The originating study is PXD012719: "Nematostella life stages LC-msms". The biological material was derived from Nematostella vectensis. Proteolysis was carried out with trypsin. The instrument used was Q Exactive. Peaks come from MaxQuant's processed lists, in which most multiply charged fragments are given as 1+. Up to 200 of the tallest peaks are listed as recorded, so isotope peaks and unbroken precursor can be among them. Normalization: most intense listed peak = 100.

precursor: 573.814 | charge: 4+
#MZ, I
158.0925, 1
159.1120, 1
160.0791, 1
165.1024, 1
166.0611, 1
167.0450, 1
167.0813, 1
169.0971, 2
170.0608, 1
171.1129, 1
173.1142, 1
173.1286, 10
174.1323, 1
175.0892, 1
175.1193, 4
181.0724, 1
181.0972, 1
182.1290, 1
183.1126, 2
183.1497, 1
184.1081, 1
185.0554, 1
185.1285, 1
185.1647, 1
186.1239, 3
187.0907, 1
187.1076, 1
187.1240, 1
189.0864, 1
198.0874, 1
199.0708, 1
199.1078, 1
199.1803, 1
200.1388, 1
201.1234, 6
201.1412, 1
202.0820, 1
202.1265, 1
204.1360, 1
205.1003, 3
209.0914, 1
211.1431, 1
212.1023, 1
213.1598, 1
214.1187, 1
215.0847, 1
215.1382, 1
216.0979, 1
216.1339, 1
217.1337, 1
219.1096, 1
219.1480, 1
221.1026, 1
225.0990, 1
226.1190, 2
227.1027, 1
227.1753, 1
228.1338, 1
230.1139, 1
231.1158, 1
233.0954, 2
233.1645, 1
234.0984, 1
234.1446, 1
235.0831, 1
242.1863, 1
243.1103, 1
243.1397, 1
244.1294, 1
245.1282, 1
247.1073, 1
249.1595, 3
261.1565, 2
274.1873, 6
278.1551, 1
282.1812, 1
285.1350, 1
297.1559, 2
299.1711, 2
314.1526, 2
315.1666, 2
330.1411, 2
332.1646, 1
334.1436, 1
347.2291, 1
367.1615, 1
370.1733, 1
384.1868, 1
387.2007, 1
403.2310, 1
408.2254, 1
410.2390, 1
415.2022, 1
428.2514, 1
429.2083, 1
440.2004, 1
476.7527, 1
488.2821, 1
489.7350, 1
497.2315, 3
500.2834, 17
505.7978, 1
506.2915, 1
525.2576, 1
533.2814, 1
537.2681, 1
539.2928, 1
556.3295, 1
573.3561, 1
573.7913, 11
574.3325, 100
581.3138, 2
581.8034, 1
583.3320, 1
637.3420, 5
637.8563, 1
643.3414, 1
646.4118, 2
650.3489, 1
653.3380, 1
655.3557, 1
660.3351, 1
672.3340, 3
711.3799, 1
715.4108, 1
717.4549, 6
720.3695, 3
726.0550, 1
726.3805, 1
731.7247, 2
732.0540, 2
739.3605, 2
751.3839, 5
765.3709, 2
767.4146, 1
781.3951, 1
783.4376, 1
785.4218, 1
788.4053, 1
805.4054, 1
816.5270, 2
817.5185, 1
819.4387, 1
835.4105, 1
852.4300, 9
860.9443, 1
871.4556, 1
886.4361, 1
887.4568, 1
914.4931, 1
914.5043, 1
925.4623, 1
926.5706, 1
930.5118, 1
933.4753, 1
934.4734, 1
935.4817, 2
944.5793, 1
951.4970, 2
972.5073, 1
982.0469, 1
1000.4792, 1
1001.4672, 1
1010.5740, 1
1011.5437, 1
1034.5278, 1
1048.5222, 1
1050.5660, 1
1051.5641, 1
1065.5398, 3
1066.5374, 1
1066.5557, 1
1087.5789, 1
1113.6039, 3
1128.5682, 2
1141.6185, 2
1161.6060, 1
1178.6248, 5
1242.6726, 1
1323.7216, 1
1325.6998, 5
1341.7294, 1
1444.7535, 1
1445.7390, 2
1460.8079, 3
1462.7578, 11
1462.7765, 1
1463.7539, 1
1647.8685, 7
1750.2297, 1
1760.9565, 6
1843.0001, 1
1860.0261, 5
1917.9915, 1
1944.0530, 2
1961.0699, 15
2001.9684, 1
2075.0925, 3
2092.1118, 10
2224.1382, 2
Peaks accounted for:
175.1193  y1
274.1873  y2
403.2310  y3
500.2834  y4
637.3420  y5
751.3839  y6
852.4300  y7
951.4970  y8
1065.5398  y9
533.2814  y9^2
1178.6248  y10
1325.6998  y11
1462.7578  y12
1647.8685  y13
1760.9565  y14
1860.0261  y15
930.5118  y15^2
1961.0699  y16
2092.1118  y17
731.7247  y18^3
201.1234  b2
332.1646  b3
1341.7294  b11
158.0925  y1-NH3
835.4105  y7-NH3
934.4734  y8-NH3
1048.5222  y9-NH3
1161.6060  y10-NH3
1444.7535  y12-H2O
1445.7390  y12-NH3
1843.0001  y15-NH3
1944.0530  y16-NH3
2075.0925  y17-NH3
183.1126  b2-H2O
314.1526  b3-H2O
415.2022  b4-H2O
1323.7216  b11-H2O
819.4387  b14-H2O^2
1050.5660  b18-H2O^2
173.1286  a2
185.1647  int(VL-CO)
186.1239  int(NV-CO)
198.0874  int(TN-H2O)
199.1078  int(PE-CO)
200.1388  int(IN-CO)
205.1003  int(TM-CO)
209.0914  int(PE-H2O)
213.1598  int(VL)
214.1187  int(NV)
215.0847  int(TM-H2O)
216.0979  int(TN)
227.1027  int(PE)
228.1338  int(IN)
233.0954  int(TM)
285.1350  int(HF)
297.1559  int(NVT-H2O)
315.1666  int(NVT)
334.1436  int(TMT)
428.2514  int(INVT)
429.2083  int(NVTN)
583.3320  int(LK[Carbamidomethyl]HF)
174.1323  a2+i
201.1412  int(IN-CO)+i
202.1265  b2+i
234.0984  int(TM)+i
732.0540  y18^3+i
1066.5374  y9+i
1463.7539  y12+i
Best hit: VTMTVLK[Carbamidomethyl]HFINVTNHPEVR
Conf.: 0.55
Close rivals: VTMTVLKH[Carbamidomethyl]FINVTNHPEVR (prob. 0.30)
The peaks do not settle the modification site.
Protein: Vitellogenin (NEMVEDRAFT_v1g205229, A7S177)
Protein positions: 613-631
Protein's organism: Nematostella vectensis
Observed mass: 2291.227 Da